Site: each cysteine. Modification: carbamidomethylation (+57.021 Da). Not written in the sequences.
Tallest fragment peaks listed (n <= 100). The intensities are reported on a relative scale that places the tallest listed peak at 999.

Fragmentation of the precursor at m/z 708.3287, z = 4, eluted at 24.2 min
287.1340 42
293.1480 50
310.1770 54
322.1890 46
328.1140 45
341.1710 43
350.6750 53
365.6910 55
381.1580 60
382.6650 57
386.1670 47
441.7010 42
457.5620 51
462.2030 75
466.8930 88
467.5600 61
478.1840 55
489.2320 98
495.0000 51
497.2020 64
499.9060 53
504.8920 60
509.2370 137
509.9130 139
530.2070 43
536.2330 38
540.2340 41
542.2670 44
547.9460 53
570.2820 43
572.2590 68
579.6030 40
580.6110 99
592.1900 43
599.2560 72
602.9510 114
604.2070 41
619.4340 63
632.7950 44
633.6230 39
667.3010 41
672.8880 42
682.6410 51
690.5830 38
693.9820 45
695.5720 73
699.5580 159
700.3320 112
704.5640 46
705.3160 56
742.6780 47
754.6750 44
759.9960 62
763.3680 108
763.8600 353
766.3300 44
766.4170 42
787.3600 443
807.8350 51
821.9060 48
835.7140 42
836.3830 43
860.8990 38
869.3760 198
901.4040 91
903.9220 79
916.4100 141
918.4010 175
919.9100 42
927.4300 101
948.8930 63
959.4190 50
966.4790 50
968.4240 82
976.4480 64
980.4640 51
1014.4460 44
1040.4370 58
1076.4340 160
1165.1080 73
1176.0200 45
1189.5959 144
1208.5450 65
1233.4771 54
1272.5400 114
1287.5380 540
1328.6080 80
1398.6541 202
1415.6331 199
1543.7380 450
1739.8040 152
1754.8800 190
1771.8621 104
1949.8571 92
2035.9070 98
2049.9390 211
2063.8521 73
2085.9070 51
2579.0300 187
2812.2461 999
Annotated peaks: 1287.5380 = y10, 1543.7380 = b13, 787.3600 = y6, 763.8600 = b13-NH3 2+, 1398.6541 = b12-NH3, 1415.6331 = precursor 2+, 869.3760 = y14 2+, 1076.4340 = y8, 1189.5959 = b10-H2O, 916.4100 = y7, 700.3320 = y5, 763.3680 = b13-H2O 2+, 489.2320 = b8-NH3 2+, 1949.8571 = y16, 901.4040 = y22 3+, 462.2030 = b4-H2O, 976.4480 = b8-H2O, 759.9960 = b19 3+, 310.1770 = y2, 350.6750 = y5 2+, 293.1480 = y2-NH3, 1176.0200 = y19 2+, 530.2070 = y8-NH3 2+, 536.2330 = y4-NH3
Peptide call: QHVDHYTLVNHAQPNCESFQDYK
Posterior probability: 0.90
PTMs: only the fixed ones
Chemical formula: C123H176N36O40S
Precursor error: +10.3 ppm
Bonds covered: 11 of 22
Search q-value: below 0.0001
Source protein: Iron-regulated ABC transporter permease protein SufD (SAMN05444388_101762, A0A1M5H9W3)
Protein's organism: Flavobacterium johnsoniae
Measured neutral mass: 2829.286 Da

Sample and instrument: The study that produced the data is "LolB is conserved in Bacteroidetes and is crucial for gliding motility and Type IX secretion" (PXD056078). In terms of species, the sample is from Flavobacterium johnsoniae. The proteins underwent trypsin digestion. Spectra from timsTOF Pro.